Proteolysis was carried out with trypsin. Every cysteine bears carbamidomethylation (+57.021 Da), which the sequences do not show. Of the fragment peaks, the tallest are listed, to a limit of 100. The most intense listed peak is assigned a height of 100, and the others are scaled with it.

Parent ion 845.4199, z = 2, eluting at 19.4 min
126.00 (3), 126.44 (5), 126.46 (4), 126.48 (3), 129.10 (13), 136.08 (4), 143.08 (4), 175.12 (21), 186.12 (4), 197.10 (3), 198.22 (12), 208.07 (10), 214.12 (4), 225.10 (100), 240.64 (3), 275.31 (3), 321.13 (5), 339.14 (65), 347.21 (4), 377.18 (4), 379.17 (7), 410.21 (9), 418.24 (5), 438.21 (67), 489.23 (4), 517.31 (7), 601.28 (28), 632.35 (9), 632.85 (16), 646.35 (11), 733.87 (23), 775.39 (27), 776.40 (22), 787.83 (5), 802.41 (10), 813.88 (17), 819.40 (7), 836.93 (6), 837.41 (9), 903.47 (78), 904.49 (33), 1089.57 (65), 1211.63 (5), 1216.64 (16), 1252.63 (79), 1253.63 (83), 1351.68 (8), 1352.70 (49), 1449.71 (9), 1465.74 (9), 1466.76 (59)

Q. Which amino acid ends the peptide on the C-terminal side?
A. The residue is arginine (R).

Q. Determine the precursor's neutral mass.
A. M = (m/z − 1.00728) × 2 = 1688.825 Da.

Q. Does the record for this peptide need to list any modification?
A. None to report.

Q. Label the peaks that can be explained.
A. 136.08 = immonium Y, 143.08 = int AA, 175.12 = y1, 186.12 = int NV-28, 197.10 = a2, 214.12 = int NV, 225.10 = b2, 321.13 = b3-18, 339.14 = b3, 347.21 = y3, 377.18 = int NVY, 410.21 = a4, 418.24 = y4, 438.21 = b4, 517.31 = y5, 601.28 = b5, 646.35 = y6, 775.39 = y7, 1089.57 = y9, 1252.63 = y10, 1253.63 = y10 13C, 1465.74 = y12

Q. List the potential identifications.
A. SHNVYWKEEVAATR
Estimated confidence: 99%

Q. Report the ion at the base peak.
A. m/z 225.10 is assigned as b2, that is, the first 2 residues (SH), charge 1+.

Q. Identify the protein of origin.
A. Biotin carboxylase (SMACR_09567, A0A8S8ZG96), residues 663 to 676.

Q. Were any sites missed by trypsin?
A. The number of missed sites is 1: after K7.

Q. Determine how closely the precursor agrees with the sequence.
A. By calculation the m/z is 845.4208, which means an error of -1.1 ppm.